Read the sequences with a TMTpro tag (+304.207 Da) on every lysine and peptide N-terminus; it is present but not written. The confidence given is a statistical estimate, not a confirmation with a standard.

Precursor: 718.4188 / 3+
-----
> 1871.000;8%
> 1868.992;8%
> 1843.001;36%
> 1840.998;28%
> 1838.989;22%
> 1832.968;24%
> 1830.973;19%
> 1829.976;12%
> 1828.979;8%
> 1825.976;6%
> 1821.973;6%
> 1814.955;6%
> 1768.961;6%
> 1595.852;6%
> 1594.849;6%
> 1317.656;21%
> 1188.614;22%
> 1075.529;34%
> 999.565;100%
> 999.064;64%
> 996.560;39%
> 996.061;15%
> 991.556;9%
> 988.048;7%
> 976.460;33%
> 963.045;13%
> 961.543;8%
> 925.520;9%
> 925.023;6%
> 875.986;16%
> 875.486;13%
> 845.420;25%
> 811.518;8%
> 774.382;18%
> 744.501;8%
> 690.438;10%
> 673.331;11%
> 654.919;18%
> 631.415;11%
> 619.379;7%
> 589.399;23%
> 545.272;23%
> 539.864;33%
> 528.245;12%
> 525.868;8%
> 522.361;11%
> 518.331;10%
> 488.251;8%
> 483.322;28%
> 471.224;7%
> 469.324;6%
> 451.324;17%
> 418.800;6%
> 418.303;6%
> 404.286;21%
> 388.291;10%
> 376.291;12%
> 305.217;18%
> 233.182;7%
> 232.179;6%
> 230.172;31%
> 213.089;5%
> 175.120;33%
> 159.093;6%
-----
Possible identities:
#1 VKEIVMATQGPSER	very high
Mods: only the fixed ones
Monoisotopic mass: 2152.2171 Da
Protein match: Liprin-beta-2 (Ppfibp2, O35711)
Protein's organism: Mus musculus
Measured neutral mass: 2152.235 Da
Residues whose order the peaks leave open: P11-E13
Peaks accounted for:
- 175.120: y1
- 488.251: y4
- 545.272: y5
- 673.331: y6
- 774.382: y7
- 845.420: y8
- 976.460: y9
- 1075.529: y10
- 1188.614: y11
- 1317.656: y12
- 875.486: y13^2
- 404.286: b1
- 418.800: b2^2
- 483.322: b3^2
- 539.864: b4^2
- 589.399: b5^2
- 654.919: b6^2
- 690.438: b7^2
- 471.224: y4-NH3
- 528.245: y5-NH3
- 376.291: a1
- 305.217: whole tag
- 875.986: y13^2 isotope

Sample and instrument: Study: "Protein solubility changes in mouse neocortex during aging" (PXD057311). Source organism: Mus musculus. The study examines how protein solubility changes in mouse neocortex during aging, profiling the insoluble proteome (insolubilome) as a readout of proteostasis. Neocortex tissue fractions from mice of different ages were labelled with 18-plex TMT, pooled and fractionated, so every run contains all conditions. Neocortex tissue fractions run on short gels, in-gel trypsin digestion, TMT 18-plex labelling, pooling, basic pH reverse phase fractionation, nano C18 LC-MS/MS (90 min gradient) in data-dependent HCD mode on an Orbitrap. Digestion was done with trypsin. The spectra come from Orbitrap Exploris 480, and fragmentation was by HCD.